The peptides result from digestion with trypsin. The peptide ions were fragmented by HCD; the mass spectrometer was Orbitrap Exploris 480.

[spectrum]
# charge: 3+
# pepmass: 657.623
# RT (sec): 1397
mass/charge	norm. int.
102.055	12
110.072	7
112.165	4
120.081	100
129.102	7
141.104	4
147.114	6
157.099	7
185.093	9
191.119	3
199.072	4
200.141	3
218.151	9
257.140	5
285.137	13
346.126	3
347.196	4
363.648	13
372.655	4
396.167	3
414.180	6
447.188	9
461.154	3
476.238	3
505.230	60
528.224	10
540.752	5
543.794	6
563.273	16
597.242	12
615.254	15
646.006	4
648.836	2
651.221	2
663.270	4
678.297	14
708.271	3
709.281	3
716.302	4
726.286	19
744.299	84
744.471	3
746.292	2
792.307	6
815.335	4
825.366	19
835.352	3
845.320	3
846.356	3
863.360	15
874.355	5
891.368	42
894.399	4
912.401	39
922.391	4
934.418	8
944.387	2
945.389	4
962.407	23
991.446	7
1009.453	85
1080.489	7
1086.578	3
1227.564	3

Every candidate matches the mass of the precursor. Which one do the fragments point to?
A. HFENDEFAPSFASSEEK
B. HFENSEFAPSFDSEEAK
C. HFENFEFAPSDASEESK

Result: B, HFENSEFAPSFDSEEAK.

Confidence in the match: secure
Interpreted peaks: 147.114 [y1 +K], 218.151 [y2 +A], 347.196 [y3 +E], 476.238 [y4 +E], 563.273 [y5 +S], 678.297 [y6 +D], 825.366 [y7 +F], 912.401 [y8 +S], 1009.453 [y9 +P], 505.230 [y9^2], 1080.489 [y10 +A], 540.752 [y10^2], 1227.564 [y11 +F], 285.137 [b2 +HF], 414.180 [b3 +E], 528.224 [b4 +N], 615.254 [b5 +S], 744.299 [b6 +E], 372.655 [b6^2], 891.368 [b7 +F], 962.407 [b8 +A], 129.102 [y1-18], 200.141 [y2-18], 894.399 [y8-18], 991.446 [y9-18], 835.352 [y15-17^2], 396.167 [b3-18], 597.242 [b5-18], 726.286 [b6-18], 363.648 [b6-18^2], 944.387 [b8-18], 945.389 [b8-17], 257.140 [a2], 716.302 [a6], 157.099 [int. PS-28], 185.093 [int. PS], 346.126 [int. SEE], 447.188 [int. PSFD], 461.154 [int. DSEE], 663.270 [int. PSFDSE], 102.055 [E immonium], 110.072 [H immonium], 120.081 [F immonium]